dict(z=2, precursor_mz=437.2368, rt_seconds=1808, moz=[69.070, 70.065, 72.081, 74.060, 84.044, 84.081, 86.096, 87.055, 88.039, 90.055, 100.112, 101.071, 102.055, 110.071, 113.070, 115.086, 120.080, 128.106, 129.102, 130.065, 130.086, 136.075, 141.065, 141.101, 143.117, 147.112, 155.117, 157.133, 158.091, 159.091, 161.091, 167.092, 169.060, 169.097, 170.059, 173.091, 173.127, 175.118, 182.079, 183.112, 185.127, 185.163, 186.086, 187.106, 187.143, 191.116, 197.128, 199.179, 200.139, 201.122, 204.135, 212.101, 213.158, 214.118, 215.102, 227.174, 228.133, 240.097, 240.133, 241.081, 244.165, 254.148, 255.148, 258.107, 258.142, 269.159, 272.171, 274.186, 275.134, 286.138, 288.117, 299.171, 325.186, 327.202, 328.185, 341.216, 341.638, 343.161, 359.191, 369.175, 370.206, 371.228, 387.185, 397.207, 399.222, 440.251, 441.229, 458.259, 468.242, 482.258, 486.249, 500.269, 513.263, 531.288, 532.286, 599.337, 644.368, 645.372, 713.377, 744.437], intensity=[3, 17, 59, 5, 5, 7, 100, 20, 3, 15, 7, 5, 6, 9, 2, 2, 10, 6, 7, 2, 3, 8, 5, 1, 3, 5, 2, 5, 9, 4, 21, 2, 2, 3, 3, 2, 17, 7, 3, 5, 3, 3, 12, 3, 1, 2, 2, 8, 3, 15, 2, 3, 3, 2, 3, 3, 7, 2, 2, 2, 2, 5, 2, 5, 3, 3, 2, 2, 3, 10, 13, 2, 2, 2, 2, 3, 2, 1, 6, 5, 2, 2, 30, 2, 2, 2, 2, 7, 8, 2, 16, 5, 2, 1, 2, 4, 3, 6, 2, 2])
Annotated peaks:
90.055	y1
161.091	y2
275.134	y3
201.122	b2
387.185	b4
486.249	b5
599.337	b6
713.377	b7
258.107	y3-NH3
370.206	y4-H2O
183.112	b2-H2O
254.148	b3-H2O
369.175	b4-H2O
468.242	b5-H2O
173.127	a2
244.165	a3
359.191	a4
458.259	a5
158.091	int NA-CO
173.091	int TA
185.163	int VI-CO
186.086	int NA
187.106	int DV-CO
200.139	int IN-CO
213.158	int VI
215.102	int DV
228.133	int IN
286.138	int ADV
288.117	int TAD
299.171	int INA
327.202	int VIN
328.185	int DVI
399.222	int ADVI
72.081	imm V
74.060	imm T
86.096	imm L/I
87.055	imm N
88.039	imm D
Proposed peptide: VTADVINAA
Reliability: 0.99
Mods: none
Monoisotopic mass: 872.4603 Da
Share of listed intensity explained: 66%
Cleavages seen: 6 of 8
Protein match: D-3-phosphoglycerate dehydrogenase (PHGDH, O43175)
Location: 59-67

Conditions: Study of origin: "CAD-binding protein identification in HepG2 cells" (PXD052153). The sample under study is from Homo sapiens. Anti-FLAG M2 agarose pull-down of FLAG-CAD from HepG2 cells, washed in ammonium bicarbonate, on-bead DTT/IAA reduction-alkylation and trypsin digestion, C18 cleanup; LC-MS/MS on Q Exactive. Digest: trypsin. Mass spectrometer: Q Exactive. Fragmentation method: HCD.